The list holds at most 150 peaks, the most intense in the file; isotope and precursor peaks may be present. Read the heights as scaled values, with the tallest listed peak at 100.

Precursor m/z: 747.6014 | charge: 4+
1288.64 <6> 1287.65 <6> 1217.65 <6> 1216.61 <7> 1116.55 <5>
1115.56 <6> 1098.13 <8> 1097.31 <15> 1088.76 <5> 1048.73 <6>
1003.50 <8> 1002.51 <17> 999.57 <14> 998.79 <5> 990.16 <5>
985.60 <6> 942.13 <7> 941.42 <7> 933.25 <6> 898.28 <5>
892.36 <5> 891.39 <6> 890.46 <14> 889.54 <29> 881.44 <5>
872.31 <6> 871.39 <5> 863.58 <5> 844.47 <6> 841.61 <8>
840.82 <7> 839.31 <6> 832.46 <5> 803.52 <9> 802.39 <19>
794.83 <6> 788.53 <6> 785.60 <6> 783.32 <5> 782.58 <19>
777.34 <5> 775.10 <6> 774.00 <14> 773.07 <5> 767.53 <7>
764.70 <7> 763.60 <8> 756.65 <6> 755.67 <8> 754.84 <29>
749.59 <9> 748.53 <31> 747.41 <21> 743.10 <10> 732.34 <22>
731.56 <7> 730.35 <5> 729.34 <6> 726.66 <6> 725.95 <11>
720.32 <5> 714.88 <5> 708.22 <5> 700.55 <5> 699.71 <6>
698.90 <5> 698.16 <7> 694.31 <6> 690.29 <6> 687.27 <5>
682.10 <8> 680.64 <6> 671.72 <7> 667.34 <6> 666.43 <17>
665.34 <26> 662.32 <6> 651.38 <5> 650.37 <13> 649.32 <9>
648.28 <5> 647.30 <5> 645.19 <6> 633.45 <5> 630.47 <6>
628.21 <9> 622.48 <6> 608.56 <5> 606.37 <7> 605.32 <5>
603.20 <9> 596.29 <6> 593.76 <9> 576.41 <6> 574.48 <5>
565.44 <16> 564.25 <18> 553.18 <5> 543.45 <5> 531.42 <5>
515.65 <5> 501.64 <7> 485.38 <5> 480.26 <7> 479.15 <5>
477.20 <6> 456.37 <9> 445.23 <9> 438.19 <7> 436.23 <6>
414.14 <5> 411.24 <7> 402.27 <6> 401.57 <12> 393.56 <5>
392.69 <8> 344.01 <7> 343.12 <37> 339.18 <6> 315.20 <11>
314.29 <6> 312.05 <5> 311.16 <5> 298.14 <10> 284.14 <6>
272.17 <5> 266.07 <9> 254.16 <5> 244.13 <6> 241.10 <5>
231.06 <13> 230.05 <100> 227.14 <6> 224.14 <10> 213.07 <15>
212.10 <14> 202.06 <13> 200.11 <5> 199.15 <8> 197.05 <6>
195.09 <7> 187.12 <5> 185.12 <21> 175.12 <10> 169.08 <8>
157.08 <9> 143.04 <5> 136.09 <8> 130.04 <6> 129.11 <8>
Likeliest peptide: DNIIATS[Phospho]PVDSNHQQATLLSHTSSSQR
Estimated probability: 0.90
Alternatives: DNIIAT[Phospho]SPVDSNHQQATLLSHTSSSQR 0.05
Modifications: phosphorylation on S7
Formula: C119H196N39O49P
Backbone bonds with an ion: 15 of 26
Protein match: Astrotactin-1 (Astn1, Q61137)
Location: 303-329
Organism: Mus musculus
Measured neutral mass: 2986.376 Da
Labelled peaks (best match): y1-H2O = 157.08; y1 = 175.12; a2 = 202.06; b2-H2O = 212.10; b2-NH3 = 213.07; b2 = 230.05; a3 = 315.20; b3 = 343.12; b4-H2O = 438.19; y8^2 = 445.23; b4 = 456.37; y4 = 477.20; y5 = 564.25; b6 or y17^3 = 628.21; y6-H2O = 647.30; y6 = 665.34; precursor-H2O^4 = 743.10; b7-H2O = 777.34; y7 = 802.39; y7 iso1 = 803.52; y8-H2O = 871.39; y17^2 = 941.42; y9 = 1002.51; y9 iso1 = 1003.50; y20^2 = 1097.31; y10 = 1115.56; y10 iso1 = 1116.55; y11 = 1216.61; y12 = 1287.65; y12 iso1 = 1288.64

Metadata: The sample was sourced from Mus musculus. For these measurements the instrument was Orbitrap Fusion Lumos. Fragments were measured at unit resolution, so match them within 0.5 m/z.